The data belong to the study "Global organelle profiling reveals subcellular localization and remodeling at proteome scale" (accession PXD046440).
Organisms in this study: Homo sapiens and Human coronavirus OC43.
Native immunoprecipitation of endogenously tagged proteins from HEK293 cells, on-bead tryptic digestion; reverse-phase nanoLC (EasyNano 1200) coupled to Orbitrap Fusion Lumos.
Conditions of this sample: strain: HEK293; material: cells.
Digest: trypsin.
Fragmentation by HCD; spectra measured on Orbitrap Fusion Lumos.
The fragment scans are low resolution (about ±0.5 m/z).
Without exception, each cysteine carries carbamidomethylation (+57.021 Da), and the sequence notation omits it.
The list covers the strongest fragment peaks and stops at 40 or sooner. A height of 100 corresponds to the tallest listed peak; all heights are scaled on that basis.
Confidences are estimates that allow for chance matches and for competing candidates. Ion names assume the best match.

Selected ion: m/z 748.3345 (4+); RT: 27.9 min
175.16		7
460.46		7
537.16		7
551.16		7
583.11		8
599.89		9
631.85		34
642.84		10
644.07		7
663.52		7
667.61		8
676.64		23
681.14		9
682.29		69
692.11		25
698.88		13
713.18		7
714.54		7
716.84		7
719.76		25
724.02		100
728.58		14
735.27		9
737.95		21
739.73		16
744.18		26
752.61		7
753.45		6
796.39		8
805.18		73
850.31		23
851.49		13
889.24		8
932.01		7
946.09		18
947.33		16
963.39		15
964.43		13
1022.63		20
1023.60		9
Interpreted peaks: 724.02 precursor-98(4+), 805.18 y15(2+) or b16(2+), 682.29 y20(3+), 692.11 b14(2+) or y13(2+), 850.31 y7, 1022.63 y20(2+), 946.09 b20(2+), 963.39 y8, 851.49 y7 13C, 642.84 b14-98(2+), 681.14 b7-98, 735.27 y6, 714.54 b22(3+), 663.52 y12(2+), 175.16 y1
Ranking:
- TPEGRAS[Phospho]PAPGSGHPEGPGAHLDMNSLDR 55%
- TPEGRASPAPGS[Phospho]GHPEGPGAHLDMNSLDR 20%
- T[Phospho]PEGRASPAPGSGHPEGPGAHLDMNSLDR 10%
The doubt is over which residue is modified.
Protein match: Mitochondrial import receptor subunit TOM70 (TOMM70, O94826)
Protein positions: 85-113
Organism: Homo sapiens